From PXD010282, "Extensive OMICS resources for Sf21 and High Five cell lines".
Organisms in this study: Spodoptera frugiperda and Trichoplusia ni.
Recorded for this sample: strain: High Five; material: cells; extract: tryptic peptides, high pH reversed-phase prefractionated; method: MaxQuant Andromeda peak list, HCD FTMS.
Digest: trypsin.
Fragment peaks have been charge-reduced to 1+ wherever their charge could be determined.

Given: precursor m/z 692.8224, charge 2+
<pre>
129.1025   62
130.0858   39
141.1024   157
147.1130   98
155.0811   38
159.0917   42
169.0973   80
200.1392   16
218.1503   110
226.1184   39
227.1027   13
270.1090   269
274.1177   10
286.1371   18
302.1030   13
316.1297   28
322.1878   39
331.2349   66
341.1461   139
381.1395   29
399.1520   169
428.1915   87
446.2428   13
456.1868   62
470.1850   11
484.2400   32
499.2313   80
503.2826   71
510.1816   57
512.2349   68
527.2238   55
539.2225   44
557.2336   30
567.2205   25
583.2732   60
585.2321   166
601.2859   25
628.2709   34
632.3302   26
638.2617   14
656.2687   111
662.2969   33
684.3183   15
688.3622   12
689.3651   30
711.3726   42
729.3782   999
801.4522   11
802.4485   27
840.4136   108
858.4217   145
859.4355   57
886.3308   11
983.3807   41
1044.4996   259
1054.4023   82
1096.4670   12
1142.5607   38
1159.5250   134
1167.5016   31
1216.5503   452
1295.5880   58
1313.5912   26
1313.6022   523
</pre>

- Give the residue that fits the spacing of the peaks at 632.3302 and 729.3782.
  Measured gap 97.0480 versus residue mass 97.0528: a match to proline (P).

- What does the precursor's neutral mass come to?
  1383.630 Da. Working: subtract the proton mass 1.00728 from the m/z, then multiply by 2.

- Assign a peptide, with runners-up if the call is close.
  APGDWEPEGDIAK - very strong, 99%

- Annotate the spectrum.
  y1-H2O (129.1025), y1-NH3 (130.0858), a2 (141.1024), y1 (147.1130), internal-PG (155.0811), imm(W) (159.0917), b2 (169.0973), y2-H2O (200.1392), y2 (218.1503), b3 (226.1184), internal-EP (227.1027), internal-PGD (270.1090), internal-WE (316.1297), y3 (331.2349), b4 (341.1461), internal-PEGD (399.1520), internal-PGDW (456.1868), a5 (499.2313), y5 (503.2826), internal-PEGDI (512.2349), b5 (527.2238), internal-PEGDIA (583.2732), internal-PGDWE (585.2321), a6 (628.2709), y6 (632.3302), b6-H2O (638.2617), b6 (656.2687), y7-H2O (711.3726), y7 (729.3782), y8-H2O (840.4136), y8 (858.4217), y9 (1044.4996), y10 (1159.5250), b11 (1167.5016), y11 (1216.5503), y12-H2O (1295.5880), y12 (1313.6022)

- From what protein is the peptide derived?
  NEDD8-activating enzyme E1 regulatory subunit (LOC113495846, A0A7E5VQM0, Trichoplusia ni), residues 444 to 456.

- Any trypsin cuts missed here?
  No.

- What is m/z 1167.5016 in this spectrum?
  That's b11 at m/z 1167.5016, in other words the first 11 residues (APGDWEPEGDI), charge 1+.